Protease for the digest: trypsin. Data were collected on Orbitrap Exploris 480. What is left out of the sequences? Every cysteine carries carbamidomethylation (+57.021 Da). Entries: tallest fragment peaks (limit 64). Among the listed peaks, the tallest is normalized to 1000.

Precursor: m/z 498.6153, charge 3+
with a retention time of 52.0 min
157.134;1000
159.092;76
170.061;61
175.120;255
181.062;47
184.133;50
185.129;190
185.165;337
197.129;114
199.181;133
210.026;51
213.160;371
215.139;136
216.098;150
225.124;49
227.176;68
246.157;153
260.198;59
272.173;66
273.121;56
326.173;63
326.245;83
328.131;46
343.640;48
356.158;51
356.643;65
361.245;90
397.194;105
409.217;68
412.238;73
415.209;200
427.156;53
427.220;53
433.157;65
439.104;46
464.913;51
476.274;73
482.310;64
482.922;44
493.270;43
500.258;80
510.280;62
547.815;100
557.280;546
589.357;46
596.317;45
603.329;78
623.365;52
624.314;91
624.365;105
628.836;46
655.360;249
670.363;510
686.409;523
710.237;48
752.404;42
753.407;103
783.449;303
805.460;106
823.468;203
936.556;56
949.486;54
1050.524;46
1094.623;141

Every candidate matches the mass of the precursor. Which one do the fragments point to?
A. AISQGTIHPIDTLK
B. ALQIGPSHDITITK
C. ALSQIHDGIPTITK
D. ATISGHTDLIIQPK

The answer is AISQGTIHPIDTLK, option A. Count of matched b and y ions: 12 for A, 3 for B, 5 for C and 0 for D.

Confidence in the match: confident, 99%
Labelled peaks:
- y2, 260.198
- y3, 361.245
- y4, 476.274
- y5, 589.357
- y6, 686.409
- y7, 823.468
- y7^2+, 412.238
- y8, 936.556
- y10, 1094.623
- y10^2+, 547.815
- y12^2+, 655.360
- b2, 185.129
- y7-18, 805.460
- y11-17^2+, 603.329
- a2, 157.134
- int. SQG, 273.121
- int. PID, 326.173
- int. GTIH, 409.217
- int. PIDT, 427.220
Likely interfering peptide: VLILGGGPNR (2+, m/z 498.30): y1 175.120, b2 213.160, b3 326.245, y5 500.258, y6 557.280, y7 670.363, y8 783.449